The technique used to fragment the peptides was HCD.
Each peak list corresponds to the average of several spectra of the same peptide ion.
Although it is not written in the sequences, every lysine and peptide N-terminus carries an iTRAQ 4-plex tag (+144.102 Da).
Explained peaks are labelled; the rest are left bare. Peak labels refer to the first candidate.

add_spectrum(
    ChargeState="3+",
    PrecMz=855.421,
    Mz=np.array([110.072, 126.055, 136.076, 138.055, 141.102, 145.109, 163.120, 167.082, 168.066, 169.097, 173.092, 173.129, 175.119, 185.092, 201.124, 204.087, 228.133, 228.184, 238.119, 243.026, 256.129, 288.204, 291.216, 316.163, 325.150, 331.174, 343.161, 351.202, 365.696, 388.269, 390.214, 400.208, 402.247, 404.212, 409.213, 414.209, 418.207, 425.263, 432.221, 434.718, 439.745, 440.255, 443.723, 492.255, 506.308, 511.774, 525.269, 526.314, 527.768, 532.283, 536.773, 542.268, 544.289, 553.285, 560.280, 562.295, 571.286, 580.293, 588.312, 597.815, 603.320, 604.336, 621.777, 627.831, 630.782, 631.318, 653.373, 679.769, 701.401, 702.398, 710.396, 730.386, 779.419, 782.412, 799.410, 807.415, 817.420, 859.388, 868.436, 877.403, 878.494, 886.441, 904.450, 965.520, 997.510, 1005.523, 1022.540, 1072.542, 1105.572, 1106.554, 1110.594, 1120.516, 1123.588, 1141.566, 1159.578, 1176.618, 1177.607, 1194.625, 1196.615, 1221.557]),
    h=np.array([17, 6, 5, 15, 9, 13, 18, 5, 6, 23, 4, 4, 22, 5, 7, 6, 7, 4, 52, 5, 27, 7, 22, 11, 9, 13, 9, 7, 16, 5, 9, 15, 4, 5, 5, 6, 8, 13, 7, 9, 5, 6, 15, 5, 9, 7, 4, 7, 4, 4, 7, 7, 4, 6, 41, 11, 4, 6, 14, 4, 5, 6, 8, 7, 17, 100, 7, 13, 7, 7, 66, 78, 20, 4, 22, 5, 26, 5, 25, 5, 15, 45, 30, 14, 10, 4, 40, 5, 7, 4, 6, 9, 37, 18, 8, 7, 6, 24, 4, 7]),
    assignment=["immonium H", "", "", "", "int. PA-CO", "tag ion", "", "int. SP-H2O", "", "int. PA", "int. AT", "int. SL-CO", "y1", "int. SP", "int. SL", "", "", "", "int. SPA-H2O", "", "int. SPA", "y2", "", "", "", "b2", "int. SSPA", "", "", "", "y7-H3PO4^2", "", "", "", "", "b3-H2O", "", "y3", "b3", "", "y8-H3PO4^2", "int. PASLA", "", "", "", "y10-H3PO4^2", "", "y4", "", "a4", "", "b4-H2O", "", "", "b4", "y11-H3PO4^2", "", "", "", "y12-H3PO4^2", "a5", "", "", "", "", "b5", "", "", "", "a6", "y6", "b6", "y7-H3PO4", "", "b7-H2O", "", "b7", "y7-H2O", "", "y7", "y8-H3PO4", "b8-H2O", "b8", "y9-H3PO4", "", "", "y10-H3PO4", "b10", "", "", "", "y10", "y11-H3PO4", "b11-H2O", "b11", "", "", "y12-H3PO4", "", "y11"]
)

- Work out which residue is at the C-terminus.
  R, that is, arginine.

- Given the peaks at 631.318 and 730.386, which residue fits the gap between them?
  That is a gap of 99.068, so it matches valine (V) (residue mass 99.068).

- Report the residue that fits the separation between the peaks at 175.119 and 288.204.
  Subtraction gives 113.085, which matches the residue mass of leucine or isoleucine (L/I) (113.084).

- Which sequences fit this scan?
  * ADTQAVSSPASLATGSVS(+79.97)PSTHLR	0.98

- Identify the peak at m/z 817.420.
  Assignment for m/z 817.420: b7, i.e. the first 7 residues (ADTQAVS), charge 1+.